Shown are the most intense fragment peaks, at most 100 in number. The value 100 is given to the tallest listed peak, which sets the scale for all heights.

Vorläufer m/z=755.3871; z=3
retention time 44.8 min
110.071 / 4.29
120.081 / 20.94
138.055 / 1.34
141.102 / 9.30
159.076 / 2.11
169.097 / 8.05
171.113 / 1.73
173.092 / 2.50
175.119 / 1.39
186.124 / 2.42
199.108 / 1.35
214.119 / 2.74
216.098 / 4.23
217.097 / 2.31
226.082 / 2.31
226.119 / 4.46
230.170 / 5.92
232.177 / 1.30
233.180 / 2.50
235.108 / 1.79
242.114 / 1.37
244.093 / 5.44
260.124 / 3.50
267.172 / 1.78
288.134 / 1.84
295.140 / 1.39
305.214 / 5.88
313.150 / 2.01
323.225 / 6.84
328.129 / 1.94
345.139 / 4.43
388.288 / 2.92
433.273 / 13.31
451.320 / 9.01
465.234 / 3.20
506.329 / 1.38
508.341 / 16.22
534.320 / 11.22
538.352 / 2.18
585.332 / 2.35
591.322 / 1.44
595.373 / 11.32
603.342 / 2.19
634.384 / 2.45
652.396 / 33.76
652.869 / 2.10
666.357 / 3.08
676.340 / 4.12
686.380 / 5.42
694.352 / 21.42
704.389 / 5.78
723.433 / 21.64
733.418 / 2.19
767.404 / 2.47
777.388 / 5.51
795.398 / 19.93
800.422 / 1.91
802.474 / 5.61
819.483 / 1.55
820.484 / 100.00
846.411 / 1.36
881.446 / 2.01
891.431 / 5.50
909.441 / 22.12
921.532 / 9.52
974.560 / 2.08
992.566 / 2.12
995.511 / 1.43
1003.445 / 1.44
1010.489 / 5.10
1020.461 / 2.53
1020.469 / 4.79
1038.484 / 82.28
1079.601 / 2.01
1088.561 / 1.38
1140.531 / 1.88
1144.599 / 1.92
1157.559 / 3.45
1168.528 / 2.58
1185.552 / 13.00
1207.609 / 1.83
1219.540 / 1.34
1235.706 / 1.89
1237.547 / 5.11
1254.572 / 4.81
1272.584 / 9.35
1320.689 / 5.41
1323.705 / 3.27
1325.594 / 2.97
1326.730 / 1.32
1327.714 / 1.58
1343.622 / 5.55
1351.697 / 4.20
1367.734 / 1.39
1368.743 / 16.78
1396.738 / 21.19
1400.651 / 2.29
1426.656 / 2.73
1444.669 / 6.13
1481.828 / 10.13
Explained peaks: 120.081 = imm(F); 141.102 = int. PA-CO; 159.076 = int. SA; 169.097 = int. PA; 171.113 = int. TP-CO; 173.092 = int. AT; 199.108 = int. TP; 216.098 = int. TN; 217.097 = int. FS-H2O; 226.082 = int. NE-H2O; 226.119 = int. PAG; 235.108 = int. FS; 242.114 = int. SAT-H2O; 244.093 = int. NE; 260.124 = int. SAT; 305.214 = whole tag; 313.150 = int. PAGS; 345.139 = int. TNE; 433.273 = b1; 451.320 = y1; 506.329 = a2; 508.341 = y2; 534.320 = b2; 595.373 = y3; 634.384 = y4-H2O; 652.396 = y4; 666.357 = a3; 676.340 = b3-H2O; 694.352 = b3; 723.433 = y5; 767.404 = a4; 777.388 = b4-H2O; 795.398 = b4; 802.474 = y6-H2O; 820.484 = y6; 881.446 = a5; 891.431 = b5-H2O; 909.441 = b5; 921.532 = y7; 974.560 = y8-H2O; 992.566 = y8; 1010.489 = a6; 1020.469 = b6-H2O; 1038.484 = b6; 1079.601 = y9; 1157.559 = a7; 1168.528 = b7-NH3; 1185.552 = b7; 1254.572 = b8-H2O; 1272.584 = b8; 1343.622 = b9; 1426.656 = b10-H2O; 1444.669 = b10
Best hit: [+304.2071]-QTC[+57.0215]TNEFSATPAGSGK[+304.2071]
Conf.: 99%
Runners-up: -
Elemental formula: C83[13C]14H156N22[15N]4O33S | Calculated monoisotopic mass: 2263.1400 Da | Precursor mass error: -0.2 ppm | Share of listed intensity explained: 77% | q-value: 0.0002 | From protein: Serine/threonine-protein kinase WNK3 (Wnk3, A0A1W2Q671) | Location: 1429-1444 | Species: Rattus norvegicus

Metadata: Sample from Rattus norvegicus. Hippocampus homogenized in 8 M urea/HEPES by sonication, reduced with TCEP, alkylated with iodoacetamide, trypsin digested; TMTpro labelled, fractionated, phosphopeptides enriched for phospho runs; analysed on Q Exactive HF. The sample: material: hippocampus; time: young adult (8 weeks old at start); tmt mix: ethanol gavage and water gavage rats; fraction: 23. Enzymatic digestion was performed using trypsin. Recorded on Q Exactive HF.